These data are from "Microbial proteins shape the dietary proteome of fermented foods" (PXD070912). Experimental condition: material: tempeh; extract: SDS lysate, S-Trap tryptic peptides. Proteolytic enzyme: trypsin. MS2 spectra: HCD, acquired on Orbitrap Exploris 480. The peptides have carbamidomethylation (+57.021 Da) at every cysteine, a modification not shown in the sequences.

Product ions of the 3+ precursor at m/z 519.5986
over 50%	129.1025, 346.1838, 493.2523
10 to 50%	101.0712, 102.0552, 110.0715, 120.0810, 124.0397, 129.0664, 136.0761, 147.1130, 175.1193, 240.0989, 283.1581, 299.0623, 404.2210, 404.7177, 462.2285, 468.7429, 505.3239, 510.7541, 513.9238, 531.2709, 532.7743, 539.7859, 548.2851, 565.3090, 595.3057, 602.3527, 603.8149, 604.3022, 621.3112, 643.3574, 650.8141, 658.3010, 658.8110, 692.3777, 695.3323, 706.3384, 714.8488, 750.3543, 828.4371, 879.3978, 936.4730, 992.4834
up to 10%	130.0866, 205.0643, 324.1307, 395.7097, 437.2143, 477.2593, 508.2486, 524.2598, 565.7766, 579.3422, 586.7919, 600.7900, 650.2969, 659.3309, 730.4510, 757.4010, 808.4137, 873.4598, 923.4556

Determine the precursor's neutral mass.
The m/z less the proton mass (1.00728), all multiplied by 3, is 1555.774 Da.

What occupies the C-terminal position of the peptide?
R, arginine.

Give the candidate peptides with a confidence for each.
1. KLDAHIEEQFGGGR (very high)

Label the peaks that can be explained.
  101.0712 Imm-Q
  102.0552 Imm-E
  110.0715 Imm-H
  120.0810 Imm-F
  175.1193 y1+
  283.1581 b5++
  324.1307 int(DAH)
  346.1838 y4+
  395.7097 b7-NH3++
  404.2210 b7++
  437.2143 int(LDAH)
  468.7429 b8++
  493.2523 y5+
  513.9238 precursor-NH3+++
  524.2598 b9-NH3++
  532.7743 b9++
  548.2851 b5-NH3+
  565.3090 b5+
  600.7900 y11++
  621.3112 y6+
  658.3010 y12++
  706.3384 y13-NH3++
  714.8488 y13++
  750.3543 y7+
  879.3978 y8+
  936.4730 b8+
  992.4834 y9+